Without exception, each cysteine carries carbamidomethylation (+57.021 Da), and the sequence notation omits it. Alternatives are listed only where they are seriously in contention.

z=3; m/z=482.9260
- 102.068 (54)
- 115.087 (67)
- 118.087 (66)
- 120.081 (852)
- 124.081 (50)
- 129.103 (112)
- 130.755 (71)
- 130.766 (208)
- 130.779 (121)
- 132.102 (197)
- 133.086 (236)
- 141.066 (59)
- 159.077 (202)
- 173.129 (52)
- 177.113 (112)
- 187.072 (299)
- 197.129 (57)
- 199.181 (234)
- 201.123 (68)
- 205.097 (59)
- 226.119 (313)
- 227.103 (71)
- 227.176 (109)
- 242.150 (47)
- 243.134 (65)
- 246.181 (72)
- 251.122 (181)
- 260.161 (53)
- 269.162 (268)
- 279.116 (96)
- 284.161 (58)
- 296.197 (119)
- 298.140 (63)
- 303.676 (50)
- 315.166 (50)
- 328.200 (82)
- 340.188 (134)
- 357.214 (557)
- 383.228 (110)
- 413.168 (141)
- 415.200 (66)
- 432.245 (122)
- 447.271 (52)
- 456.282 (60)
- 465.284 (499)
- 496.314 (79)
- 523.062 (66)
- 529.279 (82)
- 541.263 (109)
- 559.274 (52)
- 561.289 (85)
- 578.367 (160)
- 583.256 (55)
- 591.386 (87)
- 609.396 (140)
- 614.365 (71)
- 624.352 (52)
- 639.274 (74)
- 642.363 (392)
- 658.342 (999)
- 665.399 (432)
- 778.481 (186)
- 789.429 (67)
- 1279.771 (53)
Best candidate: KVWDLFPEADKV - 99%
Formula: C69H103N15O19
Theoretical neutral mass: 1445.7555 Da
Bonds covered: 7 of 11
What each peak is:
| m/z | ion |
|---|---|
| 118.087 | y1 |
| 120.081 | immonium F |
| 246.181 | y2 |
| 298.140 | int(PEA) |
| 315.166 | int(ADK) |
| 413.168 | int(PEAD) |
| 415.200 | int(WDL) |
| 432.245 | y4 |
| 529.279 | b4 |
| 541.263 | int(PEADK) |
| 561.289 | y5 |
| 614.365 | a5 |
| 624.352 | b5-18 |
| 642.363 | b5 |
| 658.342 | y6 |
| 789.429 | b6 |
Looks chimeric with: GELSLPVHL/2 at m/z 482.78, with y1 132.102, b2 187.072, y2 269.162, y4 465.284, y5 578.367, y6 665.399, y7 778.481

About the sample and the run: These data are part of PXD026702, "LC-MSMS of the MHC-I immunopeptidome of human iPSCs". The origin of the sample is Homo sapiens. Recorded for this sample: strain: hiPSC22; material: cells; treatment: interferon gamma; dose: 40 ng/mL; time: 72 hours; extract: MHC class I immunoprecipitation (W6/32). No protease was added before measurement. The mass spectrometer used for acquisition was Q Exactive HF.